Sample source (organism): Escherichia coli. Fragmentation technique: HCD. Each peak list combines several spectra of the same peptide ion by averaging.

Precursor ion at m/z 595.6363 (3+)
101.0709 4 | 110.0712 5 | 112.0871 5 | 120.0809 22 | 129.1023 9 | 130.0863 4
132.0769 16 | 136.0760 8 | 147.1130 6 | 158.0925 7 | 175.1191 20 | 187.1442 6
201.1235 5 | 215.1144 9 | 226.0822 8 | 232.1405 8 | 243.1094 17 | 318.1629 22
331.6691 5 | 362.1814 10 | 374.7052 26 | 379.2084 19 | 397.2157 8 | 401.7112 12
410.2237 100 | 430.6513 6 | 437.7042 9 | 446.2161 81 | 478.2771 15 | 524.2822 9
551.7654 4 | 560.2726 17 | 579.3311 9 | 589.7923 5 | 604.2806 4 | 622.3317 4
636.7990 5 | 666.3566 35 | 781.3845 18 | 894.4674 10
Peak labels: 175.1191 = y1 | 232.1405 = y2 | 379.2084 = y3 | 478.2771 = y4 | 579.3311 = y5 | 666.3566 = y6 | 781.3845 = y7 | 894.4674 = y8 | 243.1094 = b2 | 158.0925 = y1-17 | 362.1814 = y3-17 | 226.0822 = b2-17 | 215.1144 = a2 | 101.0709 = imm. Q | 112.0871 = imm. R-17 | 120.0809 = imm. F
Best match: NQIIGVLDIDSTVFGR and a potassium ion in place of a proton (+37.956 Da), position not fixed by the fragments
Estimated probability: 0.99